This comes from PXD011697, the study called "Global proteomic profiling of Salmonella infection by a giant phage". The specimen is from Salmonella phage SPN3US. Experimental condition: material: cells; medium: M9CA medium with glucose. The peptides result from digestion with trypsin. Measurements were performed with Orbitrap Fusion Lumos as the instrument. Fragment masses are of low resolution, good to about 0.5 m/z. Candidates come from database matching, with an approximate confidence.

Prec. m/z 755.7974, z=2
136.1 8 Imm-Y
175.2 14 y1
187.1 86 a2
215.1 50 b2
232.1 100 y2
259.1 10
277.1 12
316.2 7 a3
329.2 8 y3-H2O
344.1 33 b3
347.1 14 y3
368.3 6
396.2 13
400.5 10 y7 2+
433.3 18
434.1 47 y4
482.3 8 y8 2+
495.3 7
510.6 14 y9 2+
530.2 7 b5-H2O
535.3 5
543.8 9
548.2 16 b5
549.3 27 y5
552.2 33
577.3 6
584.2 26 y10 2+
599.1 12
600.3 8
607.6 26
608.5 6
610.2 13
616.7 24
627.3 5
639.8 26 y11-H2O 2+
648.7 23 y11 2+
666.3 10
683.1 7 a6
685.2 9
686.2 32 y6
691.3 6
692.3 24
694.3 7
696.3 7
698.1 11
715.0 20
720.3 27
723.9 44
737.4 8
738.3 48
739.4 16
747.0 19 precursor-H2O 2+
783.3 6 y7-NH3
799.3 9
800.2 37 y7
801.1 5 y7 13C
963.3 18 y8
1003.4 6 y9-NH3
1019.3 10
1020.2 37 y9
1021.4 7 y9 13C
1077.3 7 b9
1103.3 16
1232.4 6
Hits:
* DVEM[Oxidation]GYNHDSN[Deamidated]GR (confidence 0.99)
PTMs: oxidation on M4 and deamidation on N11
Formula: C59H87N19O26S
Calculated monoisotopic mass: 1509.5790 Da
Share of listed intensity explained: 59%
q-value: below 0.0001
Observed mass: 1509.580 Da